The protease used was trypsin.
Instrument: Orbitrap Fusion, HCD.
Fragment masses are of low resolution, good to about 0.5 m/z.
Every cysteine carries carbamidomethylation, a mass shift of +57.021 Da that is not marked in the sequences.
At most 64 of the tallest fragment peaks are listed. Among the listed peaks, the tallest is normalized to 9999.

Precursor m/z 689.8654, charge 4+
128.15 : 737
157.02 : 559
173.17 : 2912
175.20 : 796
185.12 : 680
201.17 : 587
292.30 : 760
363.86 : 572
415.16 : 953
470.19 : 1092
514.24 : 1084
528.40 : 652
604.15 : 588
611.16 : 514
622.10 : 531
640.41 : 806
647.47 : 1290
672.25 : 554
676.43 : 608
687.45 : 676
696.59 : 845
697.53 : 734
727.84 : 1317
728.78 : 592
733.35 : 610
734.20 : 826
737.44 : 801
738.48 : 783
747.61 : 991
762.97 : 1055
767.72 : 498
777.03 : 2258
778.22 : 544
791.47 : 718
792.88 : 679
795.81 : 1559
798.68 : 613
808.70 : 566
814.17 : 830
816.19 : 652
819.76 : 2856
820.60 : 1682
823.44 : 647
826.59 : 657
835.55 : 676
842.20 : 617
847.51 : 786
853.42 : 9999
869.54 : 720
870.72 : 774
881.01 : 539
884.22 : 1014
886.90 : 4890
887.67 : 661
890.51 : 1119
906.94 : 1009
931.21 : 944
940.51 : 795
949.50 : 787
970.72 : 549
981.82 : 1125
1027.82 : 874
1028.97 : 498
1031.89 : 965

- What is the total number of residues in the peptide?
  23 residues in total.

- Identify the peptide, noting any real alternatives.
  VTVEDCIEKVENRFELVLLASHR (0.99)

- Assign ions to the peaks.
  173.17 -> a2 | 175.20 -> y1 | 201.17 -> b2 | 292.30 -> y5 2+ | 470.19 -> y4 | 696.59 -> y6 | 777.03 -> y19 3+ | 795.81 -> y7 | 842.20 -> y14 2+ | 886.90 -> y22 3+ | 970.72 -> y16 2+ | 981.82 -> b16 2+

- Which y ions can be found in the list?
  y1, y4, y5, y6, y7, y14, y16, y19 and y22.

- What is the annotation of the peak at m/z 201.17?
  The peak at m/z 201.17 belongs to b2, i.e. the first 2 residues (VT), charge 1+.